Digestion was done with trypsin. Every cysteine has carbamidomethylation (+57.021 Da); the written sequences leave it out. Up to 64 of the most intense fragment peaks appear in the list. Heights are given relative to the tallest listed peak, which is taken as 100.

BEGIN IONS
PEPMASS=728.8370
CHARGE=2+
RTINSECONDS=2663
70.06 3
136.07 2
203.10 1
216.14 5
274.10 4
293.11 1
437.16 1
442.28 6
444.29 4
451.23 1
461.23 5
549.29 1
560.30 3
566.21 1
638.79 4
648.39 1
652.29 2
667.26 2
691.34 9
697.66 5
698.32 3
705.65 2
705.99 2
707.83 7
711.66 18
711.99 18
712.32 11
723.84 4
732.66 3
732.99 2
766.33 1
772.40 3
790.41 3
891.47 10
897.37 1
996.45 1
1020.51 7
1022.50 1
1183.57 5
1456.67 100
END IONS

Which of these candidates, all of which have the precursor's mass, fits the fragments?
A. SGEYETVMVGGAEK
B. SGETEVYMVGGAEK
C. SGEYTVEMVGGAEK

A

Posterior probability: 99%
Ion assignments: 1456.67 [parent]; 891.47 [y(9)]; 691.34 [y(7)]; 1020.51 [y(10)]; 1183.57 [y(11)]; 461.23 [y(5)]; 274.10 [b(3)]; 790.41 [y(8)]; 560.30 [y(6)]; 772.40 [y(8)-H2O]; 136.07 [imm Y]; 667.26 [b(6)]; 566.21 [b(5)]; 437.16 [b(4)]; 897.37 [b(8)]; 996.45 [b(9)]; 766.33 [b(7)]